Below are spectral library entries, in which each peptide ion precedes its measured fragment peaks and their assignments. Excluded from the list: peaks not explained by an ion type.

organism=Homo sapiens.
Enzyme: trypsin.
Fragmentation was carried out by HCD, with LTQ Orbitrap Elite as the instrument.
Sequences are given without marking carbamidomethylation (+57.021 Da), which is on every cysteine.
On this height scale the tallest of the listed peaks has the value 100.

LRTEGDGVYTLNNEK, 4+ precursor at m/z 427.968
```text
{"mz": 129.102, "i": 11} <y1-18>
{"mz": 130.086, "i": 4} <y1-17>
{"mz": 136.075, "i": 100} <imm. Y>
{"mz": 147.113, "i": 5} <y1>
{"mz": 173.055, "i": 6} <GD internal>
{"mz": 229.093, "i": 6} <NN internal>
{"mz": 230.078, "i": 4} <GDG internal>
{"mz": 253.166, "i": 8} <b2-17>
{"mz": 258.146, "i": 7} <y2-18>
{"mz": 270.192, "i": 5} <b2>
{"mz": 276.156, "i": 5} <y2>
{"mz": 358.133, "i": 4} <NNE internal>
{"mz": 390.198, "i": 9} <y3>
{"mz": 444.218, "i": 5} <RTEG internal>
{"mz": 487.214, "i": 9} <y4-17>
{"mz": 500.283, "i": 6} <b4>
{"mz": 504.241, "i": 31} <y4>
{"mz": 557.306, "i": 4} <b5>
{"mz": 594.303, "i": 5} <b11-18^2>
{"mz": 617.327, "i": 17} <y5>
{"mz": 672.331, "i": 9} <b6>
{"mz": 701.350, "i": 4} <y6-17>
{"mz": 718.372, "i": 12} <y6>
{"mz": 729.351, "i": 48} <b7>
{"mz": 800.422, "i": 14} <a8>
{"mz": 828.420, "i": 29} <b8>
{"mz": 863.423, "i": 7} <y7-18>
{"mz": 991.482, "i": 5} <b9>
```
Certainty: 99%